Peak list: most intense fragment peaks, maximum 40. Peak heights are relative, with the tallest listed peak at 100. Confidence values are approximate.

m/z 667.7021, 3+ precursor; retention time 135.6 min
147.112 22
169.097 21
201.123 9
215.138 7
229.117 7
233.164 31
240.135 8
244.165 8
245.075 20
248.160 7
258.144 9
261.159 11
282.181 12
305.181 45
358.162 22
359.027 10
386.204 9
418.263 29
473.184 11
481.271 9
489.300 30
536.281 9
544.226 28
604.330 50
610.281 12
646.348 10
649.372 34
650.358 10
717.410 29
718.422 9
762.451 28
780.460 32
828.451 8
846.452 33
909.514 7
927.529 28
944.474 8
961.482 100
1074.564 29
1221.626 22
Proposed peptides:
  EKQPAIIFIDELDAIGTK (confidence 99%)
Modified residues: none | Monoisotopic mass: 2000.0830 Da | Precursor mass error: +0.7 ppm | Explained intensity: 88% | Backbone bonds with an ion: 13 of 17 | From protein: PSMC3 (MEDL_47177, A0A8S3TM25) | Organism: Mytilus edulis | Order not fixed by the main ion series: E1-K2, P4-I7
Fragment annotation: y1 (147.11) | int(PA) (169.10) | y4-NH3^2 (201.12) | int(ID) (229.12) | int(IF-CO) (233.16) | b2-H2O (240.14) | int(DE) (245.08) | y2 (248.16) | b2 (258.14) | int(IF) (261.16) | int(PAI) (282.18) | y3 (305.18) | int(IDE) (358.16) | b3 (386.20) | y4 (418.26) | int(DELD) (473.18) | y5 (489.30) | b5-H2O (536.28) | y6 (604.33) | b6-H2O (649.37) | b6-NH3 (650.36) | y7 (717.41) | b7-H2O (762.45) | b7 (780.46) | y8-H2O (828.45) | y8 (846.45) | b8-H2O (909.51) | b8 (927.53) | y9 (961.48) | y10 (1074.56) | y11 (1221.63)

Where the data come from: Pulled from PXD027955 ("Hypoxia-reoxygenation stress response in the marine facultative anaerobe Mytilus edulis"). Taxon: Mytilus edulis. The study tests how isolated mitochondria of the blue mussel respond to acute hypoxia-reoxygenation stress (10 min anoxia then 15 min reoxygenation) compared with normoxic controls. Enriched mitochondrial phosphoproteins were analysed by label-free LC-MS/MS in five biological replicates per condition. Experimental condition: material: digestive gland mitochondria; extract: phosphoprotein enrichment; treatment: hypoxia-reoxygenation (10 min anoxia, 15 min reoxygenation). The digest was prepared with trypsin. The data come from Q Exactive.